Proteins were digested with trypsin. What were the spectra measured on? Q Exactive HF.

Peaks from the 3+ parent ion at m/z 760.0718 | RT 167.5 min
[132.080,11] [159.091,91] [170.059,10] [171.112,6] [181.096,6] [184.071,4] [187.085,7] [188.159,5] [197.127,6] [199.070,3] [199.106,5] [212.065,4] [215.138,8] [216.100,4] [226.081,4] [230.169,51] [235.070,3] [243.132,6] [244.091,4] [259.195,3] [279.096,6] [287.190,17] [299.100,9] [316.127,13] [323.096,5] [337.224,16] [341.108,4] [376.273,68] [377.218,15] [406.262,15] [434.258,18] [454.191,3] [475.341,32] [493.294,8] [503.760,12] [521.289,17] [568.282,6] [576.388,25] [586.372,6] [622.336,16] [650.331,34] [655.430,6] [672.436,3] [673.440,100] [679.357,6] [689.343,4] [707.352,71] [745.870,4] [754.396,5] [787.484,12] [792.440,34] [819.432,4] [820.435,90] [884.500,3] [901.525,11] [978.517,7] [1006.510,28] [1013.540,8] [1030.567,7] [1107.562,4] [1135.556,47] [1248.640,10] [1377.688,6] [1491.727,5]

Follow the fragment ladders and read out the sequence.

A precursor at m/z 760.0718 with charge 3+ means a neutral mass of 2277.194 Da.

y ladder, read from the C-terminal end, beginning with water plus a proton (19.018):
y1 376.273: +357.255 = K(+229.16)
y2 475.341: +99.068 = V
y3 576.388: +101.047 = T
y4 673.440: +97.052 = P
y5 787.484: +114.044 = N
y6 901.525: +114.041 = N
y7 1030.567: +129.042 = E
Last y ion to whole peptide (MH+): 1247.63 = an open gap

b series read N-terminus first; origin at a proton (1.007):
b1 287.190: +286.183 = G with the terminal +229.16
b2 434.258: +147.068 = F
b3 521.289: +87.031 = S
b4 650.331: +129.042 = E
b5 707.352: +57.021 = G
b6 820.435: +113.083 = L/I
b7 1006.510: +186.075 = W
b8 1135.556: +129.046 = E
b9 1248.640: +113.084 = L/I
b10 1377.688: +129.048 = E
b11 1491.727: +114.039 = N

The spectrum matches [TMT6plex]-GFSEGLWEIENNPTVK[TMT6plex], whose calculated mass is 2277.205 Da. The masses do not tell L from I, so that choice is not read from the ladders.

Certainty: 0.99
Annotated peaks:
m/z 159.091: imm(W)
m/z 171.112: GL internal
m/z 181.096: PT-H2O internal
m/z 199.106: PT internal
m/z 215.138: EI-CO internal
m/z 226.081: EN-H2O internal
m/z 230.169: whole tag
m/z 243.132: EI internal
m/z 244.091: EN internal
m/z 259.195: a1
m/z 287.190: b1
m/z 316.127: WE internal
m/z 337.224: y4^2+
m/z 376.273: y1
m/z 406.262: a2
m/z 434.258: b2
m/z 475.341: y2
m/z 493.294: a3
m/z 521.289: b3
m/z 576.388: y3
m/z 622.336: a4
m/z 650.331: b4
m/z 655.430: y4-H2O
m/z 673.440: y4
m/z 679.357: a5
m/z 689.343: b5-H2O
m/z 707.352: b5
m/z 754.396: precursor-NH3^3+
m/z 787.484: y5
m/z 792.440: a6
m/z 820.435: b6
m/z 884.500: y6-NH3
m/z 901.525: y6
m/z 978.517: a7
m/z 1006.510: b7
m/z 1013.540: y7-NH3
m/z 1030.567: y7
m/z 1107.562: a8
m/z 1135.556: b8
m/z 1248.640: b9
m/z 1377.688: b10
m/z 1491.727: b11